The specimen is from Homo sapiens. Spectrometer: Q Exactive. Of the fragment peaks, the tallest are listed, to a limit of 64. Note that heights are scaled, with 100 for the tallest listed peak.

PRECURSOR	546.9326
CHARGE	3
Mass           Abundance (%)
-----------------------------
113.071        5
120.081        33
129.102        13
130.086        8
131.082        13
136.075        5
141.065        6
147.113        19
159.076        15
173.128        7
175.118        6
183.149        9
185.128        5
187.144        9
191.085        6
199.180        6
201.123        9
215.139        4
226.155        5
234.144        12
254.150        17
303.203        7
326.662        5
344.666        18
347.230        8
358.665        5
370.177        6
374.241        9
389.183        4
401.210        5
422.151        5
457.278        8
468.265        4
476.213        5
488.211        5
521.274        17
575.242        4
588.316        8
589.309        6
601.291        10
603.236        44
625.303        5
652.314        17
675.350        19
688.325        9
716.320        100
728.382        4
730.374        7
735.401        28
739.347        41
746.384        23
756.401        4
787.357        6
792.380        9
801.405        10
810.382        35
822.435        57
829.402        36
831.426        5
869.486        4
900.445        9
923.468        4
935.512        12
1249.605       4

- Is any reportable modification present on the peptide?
  Yep: oxidation on M11.

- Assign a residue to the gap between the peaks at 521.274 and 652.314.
  Peak-to-peak difference 131.040; matches methionine (M), residue mass 131.040.

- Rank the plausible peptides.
  DSRDELLASMM(ox)AGVK
Probability: 95%
Other possibilities: DSRDELLASM(ox)MAGVK (5%)

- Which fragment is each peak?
  y1-H2O 129.102; y1-NH3 130.086; internal AS-CO 131.082; internal AS-H2O 141.065; y1 147.113; internal AS 159.076; internal LA 185.128; y3 303.203; y6²⁺ 326.662; b6²⁺ 358.665; y7²⁺ 370.177; y4 374.241; y5-CH4SO 457.278; internal SRDE 488.211; y5 521.274; a5 575.242; y6-CH4SO 588.316; b5 603.236; y6 652.314; y7-CH4SO 675.350; a6 688.325; b6 716.320; y7 739.347; y8-CH4SO 746.384; y8-H2O 792.380; a7 801.405; y8 810.382; b7 829.402; b8 900.445; y9 923.468